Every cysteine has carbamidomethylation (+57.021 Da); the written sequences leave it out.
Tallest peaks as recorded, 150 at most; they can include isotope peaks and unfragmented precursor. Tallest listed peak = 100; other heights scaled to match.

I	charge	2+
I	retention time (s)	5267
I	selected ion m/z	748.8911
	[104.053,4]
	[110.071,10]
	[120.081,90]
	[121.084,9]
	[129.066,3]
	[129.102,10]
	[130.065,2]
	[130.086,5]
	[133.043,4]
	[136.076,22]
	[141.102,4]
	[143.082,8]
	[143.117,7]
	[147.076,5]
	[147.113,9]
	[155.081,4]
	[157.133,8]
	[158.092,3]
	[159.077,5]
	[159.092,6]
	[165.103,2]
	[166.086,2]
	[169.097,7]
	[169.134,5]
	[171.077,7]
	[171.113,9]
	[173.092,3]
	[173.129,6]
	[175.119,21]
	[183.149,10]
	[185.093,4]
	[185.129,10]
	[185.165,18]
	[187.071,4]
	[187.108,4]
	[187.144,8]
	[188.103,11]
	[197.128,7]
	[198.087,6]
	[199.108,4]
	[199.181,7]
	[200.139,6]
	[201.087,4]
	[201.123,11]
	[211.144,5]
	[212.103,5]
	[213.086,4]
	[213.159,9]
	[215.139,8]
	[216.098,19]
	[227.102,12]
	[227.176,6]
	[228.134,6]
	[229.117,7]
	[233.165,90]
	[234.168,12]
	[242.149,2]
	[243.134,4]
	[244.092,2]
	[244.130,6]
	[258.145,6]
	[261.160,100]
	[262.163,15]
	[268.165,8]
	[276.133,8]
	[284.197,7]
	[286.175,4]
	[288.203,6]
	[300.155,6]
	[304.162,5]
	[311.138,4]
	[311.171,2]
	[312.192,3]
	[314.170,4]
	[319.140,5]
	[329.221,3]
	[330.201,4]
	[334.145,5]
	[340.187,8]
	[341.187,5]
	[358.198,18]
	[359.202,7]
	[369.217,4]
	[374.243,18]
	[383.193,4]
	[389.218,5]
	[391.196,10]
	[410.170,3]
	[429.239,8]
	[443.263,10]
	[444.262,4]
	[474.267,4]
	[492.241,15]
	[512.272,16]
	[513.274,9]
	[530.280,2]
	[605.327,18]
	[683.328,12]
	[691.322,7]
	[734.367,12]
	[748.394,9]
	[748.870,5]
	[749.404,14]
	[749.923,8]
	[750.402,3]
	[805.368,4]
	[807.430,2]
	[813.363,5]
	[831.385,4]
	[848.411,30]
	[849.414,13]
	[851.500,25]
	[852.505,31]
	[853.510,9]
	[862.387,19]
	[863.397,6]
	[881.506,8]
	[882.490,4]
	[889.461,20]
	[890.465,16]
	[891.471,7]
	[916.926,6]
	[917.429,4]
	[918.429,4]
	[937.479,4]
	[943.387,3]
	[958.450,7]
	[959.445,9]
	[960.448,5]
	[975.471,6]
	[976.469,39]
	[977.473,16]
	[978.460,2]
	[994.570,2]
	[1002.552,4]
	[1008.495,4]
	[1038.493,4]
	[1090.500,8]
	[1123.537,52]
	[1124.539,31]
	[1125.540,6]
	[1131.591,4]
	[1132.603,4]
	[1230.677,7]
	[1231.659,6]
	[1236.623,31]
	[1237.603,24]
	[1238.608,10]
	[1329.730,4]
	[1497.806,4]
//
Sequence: FLLFQNELTSER
Est. probability: 99%
PTMs: none; Calculated monoisotopic mass: 1495.7671 Da; Error: +0.4 ppm; Share of listed intensity explained: 48%; Bond coverage: 10 of 11; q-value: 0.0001; Organism: Giardia intestinalis; Observed mass: 1495.768 Da
Labelled peaks:
261.160	b2
120.081	imm F
233.165	a2
1123.537	y9
976.469	y8
1124.539	y9 iso1
1236.623	y10
848.411	y7
175.119	y1
216.098	internal-NE-CO
374.243	b3
605.327	y5
977.473	y8 iso1
492.241	y4
262.163	b2 iso1
849.414	y7 iso1
734.367	y6
234.168	a2 iso1
391.196	y3
959.445	y8-NH3
121.084	imm F iso1
187.144	internal-LT-CO
215.139	internal-LT
276.133	internal-FQ
199.181	internal-LL-CO
197.128	internal-LT-H2O
958.450	y8-H2O
227.176	internal-LL
1125.540	y9 iso2
389.218	internal-LFQ
304.162	y2
960.448	y8-NH3 iso1
243.134	internal-EL
831.385	y7-NH3
158.092	y1-NH3
244.092	internal-NE

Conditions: The origin of the sample is Giardia lamblia ATCC 50803. Recorded for this sample: material: trophozoite cells; medium: TYI-S-33; strain: WB-C6; genotype: parental, metronidazole sensitive. Enzymatic digestion was performed using trypsin. Fragmentation by HCD; spectra measured on Q Exactive Plus.